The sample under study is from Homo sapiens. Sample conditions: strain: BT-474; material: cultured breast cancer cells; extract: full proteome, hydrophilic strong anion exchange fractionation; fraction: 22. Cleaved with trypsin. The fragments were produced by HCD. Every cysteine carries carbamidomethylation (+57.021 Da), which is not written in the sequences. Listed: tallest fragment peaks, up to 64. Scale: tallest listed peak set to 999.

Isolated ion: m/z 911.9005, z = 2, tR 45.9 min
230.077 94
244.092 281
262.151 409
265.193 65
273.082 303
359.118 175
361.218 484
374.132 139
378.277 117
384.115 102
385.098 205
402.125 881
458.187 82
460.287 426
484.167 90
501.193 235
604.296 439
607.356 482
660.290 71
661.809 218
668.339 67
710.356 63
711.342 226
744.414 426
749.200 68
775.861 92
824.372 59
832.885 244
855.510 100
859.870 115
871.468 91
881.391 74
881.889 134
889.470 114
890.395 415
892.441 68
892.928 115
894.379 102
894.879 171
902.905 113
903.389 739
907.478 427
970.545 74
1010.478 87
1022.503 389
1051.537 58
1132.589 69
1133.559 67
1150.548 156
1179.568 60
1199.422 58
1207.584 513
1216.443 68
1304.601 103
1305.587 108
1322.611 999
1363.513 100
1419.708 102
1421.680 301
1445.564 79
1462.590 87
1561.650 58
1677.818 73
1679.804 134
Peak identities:
1322.61 → y11
402.13 → b3
903.39 → precursor-17^2
1207.58 → y10
361.22 → y3
607.36 → y5
604.30 → y10^2
907.48 → y7
460.29 → y4
744.41 → y6
262.15 → y2
1022.50 → y8
273.08 → b2
1421.68 → y12
244.09 → internal NE
832.89 → y14^2
501.19 → b4
711.34 → y12^2
661.81 → y11^2
385.10 → b3-17
374.13 → a3
889.47 → y7-18
902.91 → precursor-18^2
1305.59 → y11-17
1304.60 → y11-18
384.12 → b3-18
1363.51 → b11
775.86 → y13^2
484.17 → b4-17
1462.59 → b12
458.19 → internal NEVD
1445.56 → b12-17
1216.44 → b10
824.37 → y14-17^2
1561.65 → b13
1199.42 → b10-17
Proposed peptide: [Carbamyl]-DNEVDGQDYHFVVSR
Probability: 0.99
Chemical formula: C77H111N23O29
Explained intensity: 77%
Bond coverage: 12 of 14
Protein match: Disks large homolog 3 (DLG3, Q92796)
Protein's organism: Homo sapiens